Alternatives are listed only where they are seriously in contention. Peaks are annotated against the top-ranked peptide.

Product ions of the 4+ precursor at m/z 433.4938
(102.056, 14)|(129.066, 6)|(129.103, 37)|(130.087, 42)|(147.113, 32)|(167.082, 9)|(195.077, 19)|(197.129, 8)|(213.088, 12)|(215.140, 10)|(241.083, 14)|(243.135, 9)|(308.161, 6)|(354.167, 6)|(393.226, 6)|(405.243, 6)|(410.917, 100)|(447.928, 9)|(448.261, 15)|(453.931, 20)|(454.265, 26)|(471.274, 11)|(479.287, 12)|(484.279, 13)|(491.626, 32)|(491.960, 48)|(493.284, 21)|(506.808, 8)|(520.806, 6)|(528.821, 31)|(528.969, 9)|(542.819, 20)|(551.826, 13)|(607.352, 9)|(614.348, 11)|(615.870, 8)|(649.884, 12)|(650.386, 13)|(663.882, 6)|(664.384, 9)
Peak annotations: 147.11 [y1 +K], 615.87 [y10(2+)], 410.92 [y10(3+)], 453.93 [y11(3+) +E], 491.63 [y12(3+) +L], 129.10 [y1-18], 130.09 [y1-17], 215.14 [y4-17(2+)], 241.08 [b2-18], 354.17 [b3-18], 102.06 [a1], 243.14 [internal EL], 454.27 [y11(3+) iso1], 491.96 [y12(3+) iso1]
Matches:
* EELEPRVFREVTVK, probability 0.90
Modifications: none
Formula: C77H127N21O24
Error: +5.7 ppm
Intensity explained: 57%
From protein: Prolyl endopeptidase (PREP, P48147)
Protein positions: 415-428
Taxon: Homo sapiens
Residues whose order the peaks leave open: P5-V13

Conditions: Biological source: Homo sapiens. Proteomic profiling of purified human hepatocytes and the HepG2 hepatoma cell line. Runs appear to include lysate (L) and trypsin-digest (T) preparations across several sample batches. The sample: method: Q Exactive, LC-MS/MS. The peptides result from digestion with trypsin. Fragmentation = HCD.